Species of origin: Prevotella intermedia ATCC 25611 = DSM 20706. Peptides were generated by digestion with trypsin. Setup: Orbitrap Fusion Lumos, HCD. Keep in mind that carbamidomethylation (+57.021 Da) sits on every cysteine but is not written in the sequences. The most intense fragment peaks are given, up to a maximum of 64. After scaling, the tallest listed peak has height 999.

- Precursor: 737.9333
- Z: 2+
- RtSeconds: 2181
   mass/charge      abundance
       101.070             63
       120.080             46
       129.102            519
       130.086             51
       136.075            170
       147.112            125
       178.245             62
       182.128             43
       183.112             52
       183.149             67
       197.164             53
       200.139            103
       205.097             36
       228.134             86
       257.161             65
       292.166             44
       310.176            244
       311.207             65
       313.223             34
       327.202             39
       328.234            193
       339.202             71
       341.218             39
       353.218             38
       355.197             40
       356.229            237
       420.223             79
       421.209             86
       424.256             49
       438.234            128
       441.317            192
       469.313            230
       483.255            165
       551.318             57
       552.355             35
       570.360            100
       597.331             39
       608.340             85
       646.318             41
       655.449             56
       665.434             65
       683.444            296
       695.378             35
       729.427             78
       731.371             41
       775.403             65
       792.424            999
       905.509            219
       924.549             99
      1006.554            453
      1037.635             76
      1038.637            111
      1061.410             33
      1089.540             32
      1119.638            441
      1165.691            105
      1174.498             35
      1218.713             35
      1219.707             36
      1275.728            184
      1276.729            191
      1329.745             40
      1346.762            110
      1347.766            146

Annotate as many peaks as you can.
147.112 y(1); 310.176 y(2); 438.234 y(3); 551.318 y(4); 608.340 y(5); 695.378 y(6); 792.424 y(7); 905.509 y(8); 1006.554 y(9); 1119.638 y(10); 1218.713 y(11); 1275.728 y(12); 1346.762 y(13); 200.139 b(2); 257.161 b(3); 356.229 b(4); 469.313 b(5); 570.360 b(6); 683.444 b(7); 924.549 b(10); 1037.635 b(11); 1165.691 b(12); 129.102 y(1)-H2O; 130.086 y(1)-NH3; 292.166 y(2)-H2O; 420.223 y(3)-H2O; 421.209 y(3)-NH3; 775.403 y(7)-NH3; 1329.745 y(13)-NH3; 182.128 b(2)-H2O; 183.112 b(2)-NH3; 339.202 b(4)-NH3; 552.355 b(6)-H2O; 665.434 b(7)-H2O; 328.234 a(4); 441.317 a(5); 655.449 a(7); 729.427 prec-NH3²⁺; 228.134 int AGV; 341.218 int AGVI; 355.197 int LPSG; 483.255 int PSGLQ; 646.318 int PSGLQY; 101.070 immonium Q; 136.075 immonium Y; 1219.707 y(11) M+1; 1276.729 y(12) M+1; 1347.766 y(13) M+1

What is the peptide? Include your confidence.
KAGVITLPSGLQYK (very high)

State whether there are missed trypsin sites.
Cleavage did not occur after K1; the total is 1.

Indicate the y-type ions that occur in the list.
y1, y2, y3, y4, y5, y6, y7, y8, y9, y10, y11, y12 and y13.

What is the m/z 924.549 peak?
The signal at m/z 924.549 corresponds to b(10), namely the first 10 residues (KAGVITLPSG), charge 1+.